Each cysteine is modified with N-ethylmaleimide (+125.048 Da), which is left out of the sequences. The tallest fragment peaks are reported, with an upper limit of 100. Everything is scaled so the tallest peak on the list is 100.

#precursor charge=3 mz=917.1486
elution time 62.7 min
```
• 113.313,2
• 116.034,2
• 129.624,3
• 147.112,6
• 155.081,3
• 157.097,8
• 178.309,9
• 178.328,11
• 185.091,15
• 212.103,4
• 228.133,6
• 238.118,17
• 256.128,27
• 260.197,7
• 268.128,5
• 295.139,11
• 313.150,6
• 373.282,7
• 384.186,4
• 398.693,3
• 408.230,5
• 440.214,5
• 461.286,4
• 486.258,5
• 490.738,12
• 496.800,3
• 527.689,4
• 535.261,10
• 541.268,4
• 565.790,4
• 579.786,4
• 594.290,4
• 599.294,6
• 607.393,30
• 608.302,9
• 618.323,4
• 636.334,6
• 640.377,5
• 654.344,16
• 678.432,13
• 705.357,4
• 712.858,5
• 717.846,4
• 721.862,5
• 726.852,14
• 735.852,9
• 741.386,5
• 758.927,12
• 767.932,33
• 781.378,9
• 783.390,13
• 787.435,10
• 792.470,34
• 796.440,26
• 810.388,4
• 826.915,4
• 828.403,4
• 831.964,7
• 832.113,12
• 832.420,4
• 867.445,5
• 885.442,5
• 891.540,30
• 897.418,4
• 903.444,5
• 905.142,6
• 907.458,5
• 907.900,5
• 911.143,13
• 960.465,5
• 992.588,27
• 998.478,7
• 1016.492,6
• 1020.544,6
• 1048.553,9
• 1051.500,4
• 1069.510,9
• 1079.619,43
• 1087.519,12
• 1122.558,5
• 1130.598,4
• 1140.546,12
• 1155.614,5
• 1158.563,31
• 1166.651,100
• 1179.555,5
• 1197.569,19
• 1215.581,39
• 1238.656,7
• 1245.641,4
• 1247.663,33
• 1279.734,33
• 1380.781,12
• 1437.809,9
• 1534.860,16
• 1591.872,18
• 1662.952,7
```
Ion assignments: 147.112 y1 +K, 260.197 y2 +L, 373.282 y3 +L, 607.393 y5 +PH, 678.432 y6 +A, 792.470 y7 +N, 891.540 y8 +V, 992.588 y9 +T, 496.800 y9++, 1079.619 y10 +S, 1166.651 y11 +S, 1279.734 y12 +L, 640.377 y12++, 1380.781 y13 +T, 1437.809 y14 +G, 1534.860 y15 +P, 767.932 y15++, 1591.872 y16 +G, 796.440 y16++, 831.964 y17++ +A, 1048.553 y22++, 1155.614 y24++ +TL, 1247.663 y26++ +PS, 832.113 y26+++, 185.091 b2 +SP, 256.128 b3 +A, 440.214 b5 +PS, 541.268 b6 +T, 654.344 b7 +L, 741.386 b8 +S, 828.403 b9 +S, 1016.492 b11 +ST, 1087.519 b12 +A, 1158.563 b13 +A, 1215.581 b14 +G, 1245.641 b27++, 758.927 y15-H2O++, 787.435 y16-H2O++, 1238.656 y26-H2O++, 238.118 b3-H2O, 636.334 b7-H2O, 810.388 b9-H2O, 897.418 b10-H2O, 998.478 b11-H2O, 1069.510 b12-H2O, 1140.546 b13-H2O, 1197.569 b14-H2O, 157.097 a2, 228.133 a3, 911.143 precursor-H2O+++, 155.081 int GP, 212.103 int GPG, 313.150 int GPGT, 461.286 int PHLL, 486.258 int PSTLS
Peptide matches:
1) SPAPSTLSSSTAAGPGTLSSTVNAPHLLK (prob. 95%)
PTMs: none | Formula: C118H197N33O42 | Calculated monoisotopic mass: 2748.4294 Da | Matched intensity: 77% | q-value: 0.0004 | Protein's organism: Rhodotorula toruloides | Measured neutral mass: 2748.424 Da

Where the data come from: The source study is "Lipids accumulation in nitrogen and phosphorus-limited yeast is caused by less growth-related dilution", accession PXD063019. The study covers Yarrowia lipolytica and Rhodotorula toruloides. The sample: strain: IFO0880; material: cells; method: label-free data-dependent acquisition, Orbitrap Fusion Lumos. Digestion protease: trypsin. Fragmentation type: HCD.